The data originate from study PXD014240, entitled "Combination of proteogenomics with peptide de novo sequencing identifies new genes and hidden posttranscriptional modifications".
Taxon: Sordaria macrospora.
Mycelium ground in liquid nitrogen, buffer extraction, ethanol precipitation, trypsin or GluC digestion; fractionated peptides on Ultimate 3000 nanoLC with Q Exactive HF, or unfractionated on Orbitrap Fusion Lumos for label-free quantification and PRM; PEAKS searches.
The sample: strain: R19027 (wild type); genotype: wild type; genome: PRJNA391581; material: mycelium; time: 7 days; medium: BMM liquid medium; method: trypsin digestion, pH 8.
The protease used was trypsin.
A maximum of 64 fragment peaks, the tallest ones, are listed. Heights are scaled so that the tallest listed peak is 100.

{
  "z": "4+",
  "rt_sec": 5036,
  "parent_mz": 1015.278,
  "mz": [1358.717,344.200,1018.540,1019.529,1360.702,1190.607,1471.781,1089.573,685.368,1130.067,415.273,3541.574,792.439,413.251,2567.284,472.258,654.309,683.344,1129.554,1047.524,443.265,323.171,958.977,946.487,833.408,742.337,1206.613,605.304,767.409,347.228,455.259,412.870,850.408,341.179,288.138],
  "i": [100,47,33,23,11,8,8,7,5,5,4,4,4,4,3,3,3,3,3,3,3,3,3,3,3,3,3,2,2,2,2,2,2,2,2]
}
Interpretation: MVLVGAGGVPHEQLVEMADKYFSKLPATAPESSASILSK [fairly high, 90%]
Residues whose order the peaks leave open: M1-L3, G5-G8, V9-H11, E12-K24, P26-A27, A29-E31, S32-I36, L37-K39
Matched peaks: y14 = 1358.717; b3 = 344.200; b11 = 1018.540; y12 = 1190.607; y15 = 1471.781; y11 = 1089.573; b8 = 685.368; a4 = 415.273; y8 = 792.439; b12-H2O = 1129.554; b4 = 443.265; b19-NH3++ = 958.977; internal PHEQL = 605.304; y3 = 347.228; internal PATA = 341.179